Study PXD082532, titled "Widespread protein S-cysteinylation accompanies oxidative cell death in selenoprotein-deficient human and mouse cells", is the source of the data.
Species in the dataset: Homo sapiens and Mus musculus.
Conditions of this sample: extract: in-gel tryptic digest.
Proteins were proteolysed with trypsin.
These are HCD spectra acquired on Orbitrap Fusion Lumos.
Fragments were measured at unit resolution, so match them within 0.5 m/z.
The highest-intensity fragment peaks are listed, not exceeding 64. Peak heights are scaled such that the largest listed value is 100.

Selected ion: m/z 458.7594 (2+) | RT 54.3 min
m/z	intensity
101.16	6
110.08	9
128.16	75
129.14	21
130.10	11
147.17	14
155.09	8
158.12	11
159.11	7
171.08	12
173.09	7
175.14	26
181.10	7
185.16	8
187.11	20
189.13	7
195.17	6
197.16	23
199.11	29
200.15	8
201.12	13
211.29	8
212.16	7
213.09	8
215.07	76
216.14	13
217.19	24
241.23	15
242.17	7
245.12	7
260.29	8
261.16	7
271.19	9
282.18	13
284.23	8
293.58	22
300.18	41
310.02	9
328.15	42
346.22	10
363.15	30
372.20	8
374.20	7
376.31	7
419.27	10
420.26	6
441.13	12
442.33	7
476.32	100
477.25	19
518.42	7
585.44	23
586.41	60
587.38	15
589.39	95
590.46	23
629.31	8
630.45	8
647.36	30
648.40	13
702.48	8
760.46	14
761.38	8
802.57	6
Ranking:
1. (ac)-DGLILTSR (0.75)
Peak assignments: 476.32 -> y4; 589.39 -> y5; 215.07 -> b2; 328.15 -> b3; 300.18 -> a3; 363.15 -> y3; 175.14 -> y1; 197.16 -> b2-H2O; 590.46 -> y5 M+1; 187.11 -> a2; 477.25 -> y4 M+1; 441.13 -> b4; 158.12 -> b1 or y1-NH3; 346.22 -> y3-NH3; 702.48 -> y6; 245.12 -> y2-NH3